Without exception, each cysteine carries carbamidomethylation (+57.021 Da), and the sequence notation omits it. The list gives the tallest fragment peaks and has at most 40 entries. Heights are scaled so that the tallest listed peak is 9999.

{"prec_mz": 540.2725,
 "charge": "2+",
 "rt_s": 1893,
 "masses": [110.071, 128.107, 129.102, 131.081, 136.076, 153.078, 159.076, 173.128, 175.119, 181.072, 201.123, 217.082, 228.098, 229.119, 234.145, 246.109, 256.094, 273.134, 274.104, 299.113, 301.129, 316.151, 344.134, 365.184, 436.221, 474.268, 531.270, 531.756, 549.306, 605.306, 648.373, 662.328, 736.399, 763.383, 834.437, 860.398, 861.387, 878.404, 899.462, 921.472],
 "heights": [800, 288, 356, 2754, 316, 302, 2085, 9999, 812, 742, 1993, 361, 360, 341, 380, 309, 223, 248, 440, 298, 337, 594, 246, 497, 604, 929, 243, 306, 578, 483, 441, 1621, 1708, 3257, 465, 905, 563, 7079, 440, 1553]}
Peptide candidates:
* SASADVLAMSK | 99%
Chemical formula: C44H78N12O17S
Share of listed intensity explained: 25%
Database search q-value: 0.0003
From protein: Cytochrome b-c1 complex subunit Rieske, mitochondrial (Uqcrfs1, Q9CR68)
Residues: 141-151
Order not shown by the fragments: S1-A2, A4-D5, S10-K11
Matched peaks:
  129.102 y1-H2O
  131.081 a2
  159.076 b2
  228.098 b3-H2O
  234.145 y2
  246.109 b3
  256.094 int(SAD-H2O)
  274.104 int(SAD)
  365.184 y3
  436.221 y4
  531.270 prec-H2O++
  531.756 prec-NH3++
  549.306 y5
  648.373 y6
  834.437 y8
  921.472 y9

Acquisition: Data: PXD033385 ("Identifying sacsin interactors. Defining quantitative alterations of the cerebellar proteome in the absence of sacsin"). The study's record names Homo sapiens and Mus musculus. Mouse cerebellum lysed in 8 M urea, in-solution trypsin digestion, label-free nLC-ESI-MS/MS on Orbitrap Exploris 480; sacsin immunoprecipitation eluates from differentiated SH-SY5Y cells analysed on Q Exactive HF. Sample conditions: strain: C57BL/6; material: cerebellum; genotype: Sacs knockout; extract: whole tissue lysate (8 M urea); method: Orbitrap Exploris 480. Digestion of the proteins employed trypsin. The method of fragmentation was HCD.